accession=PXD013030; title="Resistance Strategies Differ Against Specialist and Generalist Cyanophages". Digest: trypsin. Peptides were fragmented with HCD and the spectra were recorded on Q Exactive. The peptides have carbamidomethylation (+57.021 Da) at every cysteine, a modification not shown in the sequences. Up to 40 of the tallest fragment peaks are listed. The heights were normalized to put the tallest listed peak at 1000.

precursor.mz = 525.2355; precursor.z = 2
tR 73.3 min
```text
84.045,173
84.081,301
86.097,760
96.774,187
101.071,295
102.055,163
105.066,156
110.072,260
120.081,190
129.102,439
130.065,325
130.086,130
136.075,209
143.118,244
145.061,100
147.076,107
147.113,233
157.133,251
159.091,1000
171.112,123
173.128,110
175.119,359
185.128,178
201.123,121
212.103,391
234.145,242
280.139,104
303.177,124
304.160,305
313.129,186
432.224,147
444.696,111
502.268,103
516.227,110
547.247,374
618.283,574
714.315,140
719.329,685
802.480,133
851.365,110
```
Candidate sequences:
  GSWTADEAGR, 99%
Mods: none
Error: -0.9 ppm
Explained intensity: 40%
Bonds covered: 7 of 9
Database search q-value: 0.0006
Measured neutral mass: 1048.456 Da
Peaks accounted for:
84.045 → immonium E-H2O
102.055 → immonium E
145.061 → b2
159.091 → immonium W
175.119 → y1
303.177 → y3
313.129 → b3-H2O
432.224 → y4
444.696 → y8-NH3²⁺
516.227 → parent-H2O²⁺
547.247 → y5
618.283 → y6
719.329 → y7